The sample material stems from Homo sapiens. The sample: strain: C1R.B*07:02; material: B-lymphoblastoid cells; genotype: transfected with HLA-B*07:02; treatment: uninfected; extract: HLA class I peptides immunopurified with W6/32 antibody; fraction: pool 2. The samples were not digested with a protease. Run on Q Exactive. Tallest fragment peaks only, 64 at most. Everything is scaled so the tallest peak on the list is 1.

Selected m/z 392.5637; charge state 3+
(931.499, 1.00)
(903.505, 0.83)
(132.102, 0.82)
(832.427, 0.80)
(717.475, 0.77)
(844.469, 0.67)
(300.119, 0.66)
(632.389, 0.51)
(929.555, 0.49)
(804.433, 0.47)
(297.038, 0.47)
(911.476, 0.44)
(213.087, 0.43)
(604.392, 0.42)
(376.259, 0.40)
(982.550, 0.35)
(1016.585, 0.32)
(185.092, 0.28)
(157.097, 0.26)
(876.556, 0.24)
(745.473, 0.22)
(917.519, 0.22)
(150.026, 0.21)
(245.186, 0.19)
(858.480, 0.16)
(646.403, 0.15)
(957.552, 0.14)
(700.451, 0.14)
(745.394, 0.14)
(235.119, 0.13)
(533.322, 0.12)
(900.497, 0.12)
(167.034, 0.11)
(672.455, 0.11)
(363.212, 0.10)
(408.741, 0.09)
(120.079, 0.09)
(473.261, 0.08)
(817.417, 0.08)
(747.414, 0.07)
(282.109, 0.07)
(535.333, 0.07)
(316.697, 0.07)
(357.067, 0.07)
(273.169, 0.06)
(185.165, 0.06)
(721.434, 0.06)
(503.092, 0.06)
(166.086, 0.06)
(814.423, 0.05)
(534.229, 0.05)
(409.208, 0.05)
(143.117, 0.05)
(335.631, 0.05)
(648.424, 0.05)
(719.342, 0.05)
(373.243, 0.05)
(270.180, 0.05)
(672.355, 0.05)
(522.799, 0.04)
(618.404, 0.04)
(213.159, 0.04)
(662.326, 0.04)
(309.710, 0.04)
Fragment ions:
132.10,y1 +L
245.19,y2 +L
185.09,b2 +SP
300.12,b3 +D
534.23,b5 +PH
662.33,b6 +K
719.34,b7 +G
832.43,b8 +L
931.50,b9 +V
522.80,b10++ +L
282.11,b3-H2O
814.42,b8-H2O
157.10,a2
804.43,a8
903.51,a9
270.18,int(GLV)
363.21,int(PHK)
533.32,int(PHKGL)
632.39,int(PHKGLV)
Proposed sequence: SPDPHKGLVLL, probability 99%
Modified residues: none; Elemental formula: C54H90N14O15; Calculated mass: 1174.6710 Da; Explained intensity: 44%; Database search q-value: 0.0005; Species: Homo sapiens; Measured neutral mass: 1174.669 Da